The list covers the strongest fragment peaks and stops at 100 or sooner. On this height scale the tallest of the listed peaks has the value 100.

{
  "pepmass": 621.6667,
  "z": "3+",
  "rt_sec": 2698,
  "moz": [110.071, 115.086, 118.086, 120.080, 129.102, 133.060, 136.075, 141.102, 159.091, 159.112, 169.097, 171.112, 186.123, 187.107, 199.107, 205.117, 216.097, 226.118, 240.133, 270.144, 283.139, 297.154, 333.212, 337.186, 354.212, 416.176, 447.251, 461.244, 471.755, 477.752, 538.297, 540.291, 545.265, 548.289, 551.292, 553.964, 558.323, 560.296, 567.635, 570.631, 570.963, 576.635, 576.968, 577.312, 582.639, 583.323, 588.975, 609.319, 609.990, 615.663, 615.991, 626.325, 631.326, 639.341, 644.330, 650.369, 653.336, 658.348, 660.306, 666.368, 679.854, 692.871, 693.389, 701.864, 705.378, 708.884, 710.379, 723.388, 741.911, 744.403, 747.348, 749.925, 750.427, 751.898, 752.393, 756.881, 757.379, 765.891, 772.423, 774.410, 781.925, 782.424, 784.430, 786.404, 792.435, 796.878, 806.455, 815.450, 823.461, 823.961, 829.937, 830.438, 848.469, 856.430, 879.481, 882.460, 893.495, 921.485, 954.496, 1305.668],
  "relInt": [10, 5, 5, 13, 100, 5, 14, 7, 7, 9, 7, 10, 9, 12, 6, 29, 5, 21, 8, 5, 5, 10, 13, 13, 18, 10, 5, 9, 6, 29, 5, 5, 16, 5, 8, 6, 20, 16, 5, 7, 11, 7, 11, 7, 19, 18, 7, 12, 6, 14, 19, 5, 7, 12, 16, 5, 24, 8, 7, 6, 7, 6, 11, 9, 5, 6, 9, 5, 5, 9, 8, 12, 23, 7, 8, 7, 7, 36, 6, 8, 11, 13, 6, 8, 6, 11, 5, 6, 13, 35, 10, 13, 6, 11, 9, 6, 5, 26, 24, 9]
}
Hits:
1. DGKDVLRHPTWPQKSV, high
PTMs: none
Monoisotopic mass: 1861.9799 Da
Error: -0.9 ppm
Intensity explained: 37%
Cleavages seen: 11 of 15
Protein match: Collagen alpha-1(XVIII) chain (COL18A1, P39060)
Precursor neutral mass: 1861.978 Da
Order not fixed by the main ion series: G2-K3, V5-R7, P9-T10
Labelled peaks: 765.891 is b13++, 205.117 is y2, 921.485 is b8, 653.336 is b11++, 558.323 is y5, 615.991 is parent-NH3+++, 354.212 is internal PQK, 583.323 is y15+++, 560.296 is b10++, 644.330 is b11-H2O++, 615.663 is parent-H2O+++, 782.424 is y13++ 13C, 830.438 is b14++ 13C, 333.212 is y3, 187.107 is y2-H2O, 781.925 is y13++, 416.176 is b4, 829.937 is b14++, 110.071 is immonium H, 1305.668 is b11, 701.864 is b12++, 744.403 is y6, 461.244 is b8++, 551.292 is b10-H2O++, 159.091 is immonium W, 757.379 is b13-NH3++, 756.881 is b13-H2O++, 784.430 is b7, 471.755 is y8++, 666.368 is y11-NH3++, 283.139 is b3-H2O, 893.495 is a8, 118.086 is y1, 540.291 is y9++

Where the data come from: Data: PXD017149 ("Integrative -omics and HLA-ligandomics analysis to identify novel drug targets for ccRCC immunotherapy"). Sample from Homo sapiens. HLA class I (W6/32) and class II (Tü39, L243) peptide complexes immunoaffinity purified from tissue; peptides analysed by reversed-phase nanoLC-MS/MS on LTQ Orbitrap, five technical replicates per sample; Proteome Discoverer search, unspecific cleavage, 5% FDR. The sample: material: tumor tissue; clinical group: clear cell renal cell carcinoma; extract: HLA class II peptides (Tü39 and L243 immunoprecipitation). These peptides were analyzed without prior protease digestion. Spectra from LTQ Orbitrap, fragmentation method HCD.